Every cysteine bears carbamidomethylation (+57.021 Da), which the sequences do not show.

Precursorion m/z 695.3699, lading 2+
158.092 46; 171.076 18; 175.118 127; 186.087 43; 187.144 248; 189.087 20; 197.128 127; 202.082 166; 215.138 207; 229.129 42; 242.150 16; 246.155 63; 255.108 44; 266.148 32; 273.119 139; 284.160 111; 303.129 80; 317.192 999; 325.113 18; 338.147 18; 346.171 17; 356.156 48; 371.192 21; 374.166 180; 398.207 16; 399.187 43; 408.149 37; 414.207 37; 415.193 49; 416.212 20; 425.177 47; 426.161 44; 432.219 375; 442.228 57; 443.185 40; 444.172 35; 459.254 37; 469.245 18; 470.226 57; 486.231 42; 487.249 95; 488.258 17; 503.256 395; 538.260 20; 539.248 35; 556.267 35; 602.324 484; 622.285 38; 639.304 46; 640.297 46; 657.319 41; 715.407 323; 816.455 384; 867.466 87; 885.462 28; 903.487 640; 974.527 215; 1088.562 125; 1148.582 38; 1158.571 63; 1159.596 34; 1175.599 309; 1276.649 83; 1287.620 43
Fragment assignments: {"y(1) +R": 175.118, "y(2) +A": 246.155, "y(3) +A": 317.192, "y(4) +N(+0.98)": 432.219, "y(5) +A": 503.256, "y(6) +V": 602.324, "y(7) +I": 715.407, "y(8) +T": 816.455, "y(9) +S": 903.487, "y(10) +A": 974.527, "y(11) +N": 1088.562, "y(12) +S": 1175.599, "y(13) +T": 1276.649, "b(2) +IT": 215.138, "b(4) +SN": 416.212, "b(5) +A": 487.249, "y(1)-NH3": 158.092, "y(2)-NH3": 229.129, "y(4)-H2O": 414.207, "y(4)-NH3": 415.193, "y(5)-NH3": 486.231, "y(12)-NH3": 1158.571, "b(2)-H2O": 197.128, "b(3)-H2O": 284.160, "b(4)-H2O": 398.207, "b(4)-NH3": 399.187, "b(5)-NH3": 470.226, "b(6)-H2O": 556.267, "b(7)-H2O": 657.319, "a(2)": 187.144, "a(5)": 459.254, "TS-H2O internal": 171.076, "NA internal": 186.087, "TS internal": 189.087, "SN internal": 202.082, "SNA-H2O internal": 255.108, "SNA internal": 273.119, "TSN internal": 303.129, "TSNA internal": 374.166}
Candidate peptides:
1. ITSNASTIVAN(+0.98)AAR (0.99)
Chemical formula: C57H100N18O22
Monoisotopic mass: 1388.7260 Da
Mass error: -0.5 ppm
Bond coverage: 13 of 13

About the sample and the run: Sample conditions: organism: Trichodesmium; material: colonies of mixed morphology; setting: open ocean surface, subtropical Atlantic; extract: SDS protein extract, tryptic digest. Proteolysis was carried out with trypsin. Acquisition instrument: Q Exactive HF.